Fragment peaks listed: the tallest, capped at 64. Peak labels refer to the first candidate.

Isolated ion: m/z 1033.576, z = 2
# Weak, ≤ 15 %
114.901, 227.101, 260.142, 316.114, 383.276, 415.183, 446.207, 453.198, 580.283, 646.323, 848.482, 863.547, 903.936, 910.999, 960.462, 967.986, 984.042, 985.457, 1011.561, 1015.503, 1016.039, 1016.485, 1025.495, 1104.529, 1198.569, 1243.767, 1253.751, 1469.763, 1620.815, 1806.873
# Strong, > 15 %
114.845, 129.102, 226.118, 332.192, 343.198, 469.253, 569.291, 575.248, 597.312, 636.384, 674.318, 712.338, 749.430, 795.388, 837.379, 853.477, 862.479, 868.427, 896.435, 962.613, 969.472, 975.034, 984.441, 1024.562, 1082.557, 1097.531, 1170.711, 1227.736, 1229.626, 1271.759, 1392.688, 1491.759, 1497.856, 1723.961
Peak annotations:
226.118 → internal PQ
227.101 → internal PE
343.198 → y(3)
383.276 → b(3)
453.198 → internal PEPE
569.291 → y(5)
636.384 → b(12)^2+
749.430 → b(14)^2+
795.388 → y(7)
853.477 → b(16)-18^2+
862.479 → b(16)^2+
863.547 → b(8)
896.435 → y(8)
910.999 → b(17)^2+
962.613 → b(9)
975.034 → b(18)^2+
1024.562 → precursor-18^2+
1104.529 → y(10)
1170.711 → b(11)
1243.767 → a(12)
1253.751 → b(12)-18
1271.759 → b(12)
1497.856 → b(14)
1723.961 → b(16)
Rank 1: LLRPANVVVAHTPEPEPQV
Match confidence: confident, 99%
Modifications: none
Explained intensity: 50%
Species: Akkermansia muciniphila
Probably mixed in: MKGEEVYFLTGVDQHGQK [z=2] - b(2) 260.142, y(3) 332.192, b(4) 446.207, y(4) 469.253, b(5) 575.248, y(5) 597.312, b(6) 674.318, y(6) 712.338, b(7) 837.379, y(8) 868.427, y(9) 969.472, y(10) 1082.557, b(9) 1097.531, y(11) 1229.626, y(12) 1392.688, y(13) 1491.759, y(16) 1806.873

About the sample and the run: Material from Akkermansia muciniphila ATCC BAA-835 was analysed. The sample: strain: MucT (ATCC BAA-835); material: cells; medium: basal medium; treatment: vehicle control; time: 21 h. Digest: trypsin. Instrument: Orbitrap Exploris 480, HCD.